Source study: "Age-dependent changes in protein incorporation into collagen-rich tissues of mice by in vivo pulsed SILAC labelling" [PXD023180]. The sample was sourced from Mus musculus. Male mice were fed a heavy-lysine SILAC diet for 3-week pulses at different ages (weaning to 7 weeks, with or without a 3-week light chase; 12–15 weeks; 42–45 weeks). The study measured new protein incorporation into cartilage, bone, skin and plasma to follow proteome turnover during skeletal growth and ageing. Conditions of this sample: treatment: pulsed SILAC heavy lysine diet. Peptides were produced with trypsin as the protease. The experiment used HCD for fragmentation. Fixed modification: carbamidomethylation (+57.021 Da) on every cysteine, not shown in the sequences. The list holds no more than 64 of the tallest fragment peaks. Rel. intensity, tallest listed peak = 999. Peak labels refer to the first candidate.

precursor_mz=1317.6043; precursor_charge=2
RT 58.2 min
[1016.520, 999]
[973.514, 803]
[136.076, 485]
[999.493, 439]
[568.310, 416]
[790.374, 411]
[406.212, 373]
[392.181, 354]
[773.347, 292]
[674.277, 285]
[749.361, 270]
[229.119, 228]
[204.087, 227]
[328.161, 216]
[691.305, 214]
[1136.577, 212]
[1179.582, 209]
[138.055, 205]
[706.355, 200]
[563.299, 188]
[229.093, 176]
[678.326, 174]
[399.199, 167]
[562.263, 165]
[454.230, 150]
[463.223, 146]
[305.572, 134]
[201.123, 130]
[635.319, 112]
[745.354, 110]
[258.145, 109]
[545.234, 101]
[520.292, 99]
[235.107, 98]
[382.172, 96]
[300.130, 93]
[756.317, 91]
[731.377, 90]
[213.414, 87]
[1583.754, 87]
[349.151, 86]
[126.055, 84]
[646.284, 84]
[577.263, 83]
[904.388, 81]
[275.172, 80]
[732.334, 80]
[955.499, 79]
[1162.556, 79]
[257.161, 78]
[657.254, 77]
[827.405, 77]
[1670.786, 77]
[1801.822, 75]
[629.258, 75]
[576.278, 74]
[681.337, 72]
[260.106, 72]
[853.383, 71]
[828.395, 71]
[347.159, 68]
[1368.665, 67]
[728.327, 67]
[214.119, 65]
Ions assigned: 275.172 y2 +QK | 406.212 y3 +M | 563.299 y4 +R[+0.9840] | 678.326 y5 +D | 749.361 y6 +A | 1016.520 y9 +PGI | 1179.582 y10 +Y | 229.119 b2 +DL | 392.181 b3 +Y | 463.223 b4 +A | 577.263 b5 +N | 691.305 b6 +N | 790.374 b7 +V | 257.161 y2-18 | 258.145 y2-17 | 732.334 y6-17 | 999.493 y9-17 | 1162.556 y10-17 | 674.277 b6-17 | 773.347 b7-17 | 904.388 b8-17 | 201.123 a2 | 214.119 int. NV | 229.093 int. NN | 235.107 int. YA | 260.106 int. MQ | 300.130 int. ANN | 328.161 int. NNV | 349.151 int. YAN | 399.199 int. ANNV | 454.230 int. PGIAD | 136.076 Y immonium
Proposed peptide: DLYANNVMSGGTTMYPGIADR[+0.9840]MQK
Est. probability: 0.90
Chemical formula: C111H176N30O38S3 | Backbone bonds with an ion: 13 of 23 | Observed mass: 2633.194 Da | Order taken from the database: D1-L2, M8-M14, P16-I18, Q23-K24